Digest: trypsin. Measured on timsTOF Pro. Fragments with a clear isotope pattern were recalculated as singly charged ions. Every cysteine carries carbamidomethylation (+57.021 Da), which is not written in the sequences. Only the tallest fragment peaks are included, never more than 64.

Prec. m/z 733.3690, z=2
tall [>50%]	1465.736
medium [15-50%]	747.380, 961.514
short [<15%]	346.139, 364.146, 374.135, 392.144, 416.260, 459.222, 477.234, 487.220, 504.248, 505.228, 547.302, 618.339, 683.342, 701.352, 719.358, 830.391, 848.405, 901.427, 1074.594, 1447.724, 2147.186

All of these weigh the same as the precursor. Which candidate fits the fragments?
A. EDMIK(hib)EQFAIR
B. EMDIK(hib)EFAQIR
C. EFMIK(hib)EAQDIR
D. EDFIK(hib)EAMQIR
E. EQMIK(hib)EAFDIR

D, i.e. EDFIK(hib)EAMQIR.

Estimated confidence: very likely, 90%
Fragment assignments: 364.15 a3 | 374.14 b3-H2O | 392.14 b3 | 416.26 y3 | 477.23 a4 | 487.22 b4-H2O | 505.23 b4 | 547.30 y4 | 618.34 y5 | 701.35 b5-H2O | 719.36 b5 | 747.38 y6 | 830.39 b6-H2O | 848.41 b6 | 901.43 b7-H2O | 961.51 y7 | 1074.59 y8 | 1465.74 precursor